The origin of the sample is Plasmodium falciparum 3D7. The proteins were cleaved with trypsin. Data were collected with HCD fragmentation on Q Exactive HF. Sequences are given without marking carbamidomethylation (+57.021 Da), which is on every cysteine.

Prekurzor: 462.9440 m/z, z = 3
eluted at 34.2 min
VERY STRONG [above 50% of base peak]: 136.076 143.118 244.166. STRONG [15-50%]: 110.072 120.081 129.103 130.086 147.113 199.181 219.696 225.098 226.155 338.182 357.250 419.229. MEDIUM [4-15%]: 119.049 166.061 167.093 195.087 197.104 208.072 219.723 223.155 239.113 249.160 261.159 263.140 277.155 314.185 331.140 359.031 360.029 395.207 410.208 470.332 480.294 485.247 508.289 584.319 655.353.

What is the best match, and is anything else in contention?
GISHIFVYILPK
Chance of being right: 99%

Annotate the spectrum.
immonium H 110.07
immonium F 120.08
y1-H2O 129.10
y1-NH3 130.09
immonium Y 136.08
a2 143.12
y1 147.11
int SH-CO 197.10
int SH 225.10
y2-H2O 226.16
y2 244.17
int YI-CO 249.16
int IF 261.16
int VY 263.14
int YI 277.16
int ISH 338.18
y3 357.25
b4 395.21
int FVY 410.21
y4 470.33
a5 480.29
b5 508.29
b6 655.35

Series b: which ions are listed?
b4, b5 and b6.